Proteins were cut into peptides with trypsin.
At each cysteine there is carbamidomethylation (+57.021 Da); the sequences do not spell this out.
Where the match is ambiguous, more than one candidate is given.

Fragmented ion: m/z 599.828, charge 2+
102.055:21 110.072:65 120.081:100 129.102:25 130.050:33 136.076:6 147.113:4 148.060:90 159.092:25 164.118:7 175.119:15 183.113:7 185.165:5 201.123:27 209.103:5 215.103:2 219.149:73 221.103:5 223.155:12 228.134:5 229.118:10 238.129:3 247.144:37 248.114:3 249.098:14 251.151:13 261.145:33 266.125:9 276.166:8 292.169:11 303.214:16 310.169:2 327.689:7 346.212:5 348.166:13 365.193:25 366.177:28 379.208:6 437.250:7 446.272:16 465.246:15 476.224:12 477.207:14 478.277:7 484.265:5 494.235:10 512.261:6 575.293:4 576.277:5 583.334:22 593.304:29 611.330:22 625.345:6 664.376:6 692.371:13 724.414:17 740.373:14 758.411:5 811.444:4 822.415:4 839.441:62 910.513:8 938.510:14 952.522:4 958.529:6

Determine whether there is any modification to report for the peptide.
No.

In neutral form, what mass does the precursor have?
1197.641 Da [(m/z − 1.00728) × 2].

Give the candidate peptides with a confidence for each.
{"VFVQHIDVLE": "99%"}

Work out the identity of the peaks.
mz,ion
148.060,y1
261.145,y2
247.144,b2
346.212,b3
611.330,b5
724.414,b6
839.441,b7
938.510,b8
130.050,y1-H2O
822.415,b7-NH3
219.149,a2
583.334,a5
811.444,a7
910.513,a8
201.123,internal ID-CO
215.103,internal DV
223.155,internal HI-CO
228.134,internal VQ
229.118,internal ID
238.129,internal QH-CO
251.151,internal HI
266.125,internal QH
365.193,internal VQH
366.177,internal HID
379.208,internal QHI
465.246,internal HIDV
478.277,internal VQHI
494.235,internal QHID
512.261,internal FVQH
102.055,immonium E
110.072,immonium H
120.081,immonium F